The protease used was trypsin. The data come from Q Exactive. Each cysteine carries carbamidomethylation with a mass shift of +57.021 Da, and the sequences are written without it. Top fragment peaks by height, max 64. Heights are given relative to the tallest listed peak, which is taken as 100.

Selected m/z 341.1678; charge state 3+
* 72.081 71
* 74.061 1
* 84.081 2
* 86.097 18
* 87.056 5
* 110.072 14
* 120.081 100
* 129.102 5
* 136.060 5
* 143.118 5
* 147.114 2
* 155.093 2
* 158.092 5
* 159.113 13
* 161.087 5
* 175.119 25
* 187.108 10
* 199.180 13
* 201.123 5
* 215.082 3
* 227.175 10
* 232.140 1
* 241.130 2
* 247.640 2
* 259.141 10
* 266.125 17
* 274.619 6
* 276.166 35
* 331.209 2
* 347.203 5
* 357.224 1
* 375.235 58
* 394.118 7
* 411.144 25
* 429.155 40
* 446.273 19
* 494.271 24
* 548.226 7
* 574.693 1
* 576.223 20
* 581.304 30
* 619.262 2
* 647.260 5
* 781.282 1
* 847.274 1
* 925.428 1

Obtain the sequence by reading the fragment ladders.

The precursor ion (m/z 341.1678, charge 3+) has a neutral mass of 1020.482 Da.

The y ladder begins at 19.018 (water plus a proton) and is read from the C-terminus:
y1 175.119: +156.101 = R
y2 276.166: +101.047 = T
y3 375.235: +99.069 = V
y4 446.273: +71.038 = A
Step from the last y ion to MH+: 575.22 = a gap of unknown composition

b series, N-terminal end first, starting from the mass of a proton (1.007):
b2 266.125: +265.118 = perhaps H + Q (order unknown)
b3 429.155: +163.030 = M(+31.99)
b4 576.223: +147.068 = F
b5 647.260: +71.037 = A
Step from the final b ion to the whole peptide (MH+ - H2O): 356.22 = a gap of unknown composition

The steps fix <gap 265.118>M(+31.99)FAVTR, where a mass stands for residues that they leave open.

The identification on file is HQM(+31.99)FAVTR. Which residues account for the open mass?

Gap 265.118 -> HQ (265.117)
Calculated mass 1020.481 Da; observed 1020.482 Da.

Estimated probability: 90%
Fragment annotation: 175.119 y1, 276.166 y2, 375.235 y3, 446.273 y4, 266.125 b2, 429.155 b3, 215.082 b3++, 576.223 b4, 647.260 b5, 158.092 y1-NH3, 259.141 y2-NH3, 357.224 y3-H2O, 411.144 b3-H2O, 548.226 a4, 619.262 a5, 201.123 VT internal, 72.081 Imm-V, 74.061 Imm-T, 110.072 Imm-H, 120.081 Imm-F